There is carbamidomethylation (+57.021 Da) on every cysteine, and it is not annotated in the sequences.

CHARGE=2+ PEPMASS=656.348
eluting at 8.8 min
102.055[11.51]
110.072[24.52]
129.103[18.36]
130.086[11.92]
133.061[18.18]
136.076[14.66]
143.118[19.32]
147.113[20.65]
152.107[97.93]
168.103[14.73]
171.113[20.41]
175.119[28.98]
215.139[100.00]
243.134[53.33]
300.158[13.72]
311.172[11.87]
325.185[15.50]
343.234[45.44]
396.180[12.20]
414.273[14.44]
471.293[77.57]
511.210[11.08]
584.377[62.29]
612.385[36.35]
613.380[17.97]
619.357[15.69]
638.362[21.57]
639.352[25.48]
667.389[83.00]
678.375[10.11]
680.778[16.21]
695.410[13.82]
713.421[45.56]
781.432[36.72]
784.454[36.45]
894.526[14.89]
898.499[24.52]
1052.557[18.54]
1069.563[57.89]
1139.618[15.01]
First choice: LEGNNAELGAK[Crotonyl]K (high)
Mods: crotonylation on K11; Calculated monoisotopic mass: 1310.6830 Da; Share of listed intensity explained: 56%; From protein: Succinate--CoA ligase [ADP-forming] subunit beta (sucC, P0A838); Residues: 349-360; Measured neutral mass: 1310.681 Da
Identified fragments: y1+ = 147.113, y2+ = 343.234, y3+ = 414.273, y4+ = 471.293, y5+ = 584.377, y6+ = 713.421, y7+ = 784.454, y8+ = 898.499, y10+ = 1069.563, b2+ = 243.134, b3+ = 300.158, y1-H2O+ = 129.103, y1-NH3+ = 130.086, y6-H2O+ = 695.410, b5-NH3+ = 511.210, a2+ = 215.139, LG-CO internal = 143.118, LG internal = 171.113, GAK[Crotonyl] internal = 325.185, imm. E = 102.055

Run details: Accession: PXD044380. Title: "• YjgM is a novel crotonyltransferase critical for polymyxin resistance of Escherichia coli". The material is from Escherichia coli. Protease used: trypsin. Acquisition details: instrument Q Exactive, fragmentation HCD.